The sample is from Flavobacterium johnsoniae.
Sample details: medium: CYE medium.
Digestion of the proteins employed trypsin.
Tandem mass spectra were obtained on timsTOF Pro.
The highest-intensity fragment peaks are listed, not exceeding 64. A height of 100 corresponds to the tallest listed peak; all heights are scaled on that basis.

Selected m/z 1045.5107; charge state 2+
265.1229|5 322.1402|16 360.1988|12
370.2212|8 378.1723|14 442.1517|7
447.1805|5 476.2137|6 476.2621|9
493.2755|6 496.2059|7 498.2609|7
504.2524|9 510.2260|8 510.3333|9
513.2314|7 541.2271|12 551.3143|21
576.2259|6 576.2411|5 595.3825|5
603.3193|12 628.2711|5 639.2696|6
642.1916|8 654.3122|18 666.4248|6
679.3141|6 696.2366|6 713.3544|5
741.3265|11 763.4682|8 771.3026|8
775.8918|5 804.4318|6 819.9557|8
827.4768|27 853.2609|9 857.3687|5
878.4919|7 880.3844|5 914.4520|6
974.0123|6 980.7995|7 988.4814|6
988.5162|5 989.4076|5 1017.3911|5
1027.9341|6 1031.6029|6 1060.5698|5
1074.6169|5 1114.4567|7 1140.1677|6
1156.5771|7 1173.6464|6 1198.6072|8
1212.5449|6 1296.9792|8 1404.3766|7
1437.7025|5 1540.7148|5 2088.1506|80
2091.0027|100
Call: VYDYISDC(+57.02)PVDIVASFVK
Probability: 90%
Molecular formula: C96H144N20O30S; Calculated mass: 2089.0078 Da; Mass error: -0.5 ppm; Explained intensity: 16%; Cleavages seen: 8 of 17; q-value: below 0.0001; Source protein: Lipoprotein (SAMN05444388_106111, A0A1M5PYZ7); Residues: 120-137; Observed mass: 2089.007 Da; Residues whose order the peaks leave open: V1-Y2, S6-C8, P9-V10, I12-V13, A14-K18
Peak labels: [(551.3143, "y5"), (763.4682, "y7 +IV"), (878.4919, "y8 +D"), (1074.6169, "y10 +PV"), (914.4520, "y16^2+"), (378.1723, "b3 +VYD"), (541.2271, "b4 +Y"), (654.3122, "b5 +I"), (1212.5449, "b10"), (513.2314, "a4")]